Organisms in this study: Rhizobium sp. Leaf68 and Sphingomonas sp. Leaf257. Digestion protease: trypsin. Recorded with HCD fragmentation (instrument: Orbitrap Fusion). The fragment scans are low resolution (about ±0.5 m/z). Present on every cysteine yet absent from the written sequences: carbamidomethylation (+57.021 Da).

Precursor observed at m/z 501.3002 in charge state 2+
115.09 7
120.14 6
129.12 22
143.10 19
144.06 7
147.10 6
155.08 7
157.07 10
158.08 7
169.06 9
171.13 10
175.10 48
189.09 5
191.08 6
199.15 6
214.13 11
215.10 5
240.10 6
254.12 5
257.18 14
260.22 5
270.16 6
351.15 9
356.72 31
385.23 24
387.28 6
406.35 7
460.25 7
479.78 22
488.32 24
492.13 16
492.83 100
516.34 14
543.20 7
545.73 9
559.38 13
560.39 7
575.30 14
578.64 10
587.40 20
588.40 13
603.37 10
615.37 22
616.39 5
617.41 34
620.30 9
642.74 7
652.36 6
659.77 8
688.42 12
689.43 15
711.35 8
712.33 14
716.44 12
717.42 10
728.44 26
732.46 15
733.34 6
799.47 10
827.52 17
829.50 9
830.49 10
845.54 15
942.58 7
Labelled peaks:
y1 +R	175.10
y3 +IV	387.28
y5 +MV	617.41
y6 +D	732.46
y7 +I	845.54
b2 +RI	270.16
b3 +D	385.23
b4 +M	516.34
b5 +V	615.37
b6 +I	728.44
b7 +V	827.52
y1-H2O	157.07
y2-NH3	257.18
b6-NH3	711.35
a1	129.12
a4	488.32
a5	587.40
a7	799.47
b5 iso1	616.39
y6 iso1	733.34
Hits:
1. RIDMVIVR - very high, 99%
Formula: C43H80N14O11S
Calculated monoisotopic mass: 1000.5852 Da
Explained intensity: 40%
Cleavages seen: 7 of 7
Neutral mass: 1000.586 Da